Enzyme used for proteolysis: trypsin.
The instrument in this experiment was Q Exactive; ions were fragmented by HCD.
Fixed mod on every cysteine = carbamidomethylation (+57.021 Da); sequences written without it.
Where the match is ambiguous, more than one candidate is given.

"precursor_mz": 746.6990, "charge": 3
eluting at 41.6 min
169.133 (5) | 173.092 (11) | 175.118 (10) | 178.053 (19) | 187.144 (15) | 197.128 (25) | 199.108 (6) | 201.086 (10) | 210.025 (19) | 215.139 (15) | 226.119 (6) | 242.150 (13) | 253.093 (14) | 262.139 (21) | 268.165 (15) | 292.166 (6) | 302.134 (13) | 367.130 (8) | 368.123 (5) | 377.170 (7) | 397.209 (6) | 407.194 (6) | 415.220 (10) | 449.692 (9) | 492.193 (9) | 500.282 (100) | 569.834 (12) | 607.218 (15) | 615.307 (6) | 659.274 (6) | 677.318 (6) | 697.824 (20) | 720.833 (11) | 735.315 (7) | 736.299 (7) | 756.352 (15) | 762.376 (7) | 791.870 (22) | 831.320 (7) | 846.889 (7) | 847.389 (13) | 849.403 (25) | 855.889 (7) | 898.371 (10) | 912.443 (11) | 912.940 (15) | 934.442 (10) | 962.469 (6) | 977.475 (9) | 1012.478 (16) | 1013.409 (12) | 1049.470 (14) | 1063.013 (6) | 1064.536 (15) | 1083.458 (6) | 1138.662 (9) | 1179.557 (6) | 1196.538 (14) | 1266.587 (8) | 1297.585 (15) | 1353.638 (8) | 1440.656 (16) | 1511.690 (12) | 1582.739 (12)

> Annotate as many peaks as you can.
173.092 = int(TA), 175.118 = y1, 187.144 = a2, 197.128 = b2-H2O, 201.086 = int(AE), 215.139 = b2, 242.150 = int(LQ), 268.165 = b3-H2O, 302.134 = int(TAE), 397.209 = b4-H2O, 415.220 = b4, 500.282 = y4, 615.307 = y5, 677.318 = y12²⁺, 720.833 = y13²⁺, 756.352 = y14²⁺, 762.376 = y6, 791.870 = y15²⁺, 846.889 = y16-H2O²⁺, 847.389 = y16-NH3²⁺, 849.403 = y7, 855.889 = y16²⁺, 912.443 = y17²⁺, 912.940 = y17²⁺ 13C, 1012.478 = y19²⁺, 1063.013 = y20²⁺, 1064.536 = y9, 1179.557 = y10, 1266.587 = y11, 1353.638 = y12, 1440.656 = y13, 1511.690 = y14, 1582.739 = y15

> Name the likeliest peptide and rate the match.
ITAELQAASSSDSKSFDPVER
Estimated probability: 99%
Could also be: none in contention

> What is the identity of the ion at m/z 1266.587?
The ion y11 accounts for m/z 1266.587: the last 11 residues (SDSKSFDPVER), charge 1+.

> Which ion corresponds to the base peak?
The signal at m/z 500.282 is annotated y4: the last 4 residues (PVER), charge 1+.

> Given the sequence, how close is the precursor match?
The calculated m/z is 746.7010, so the error is -2.7 ppm.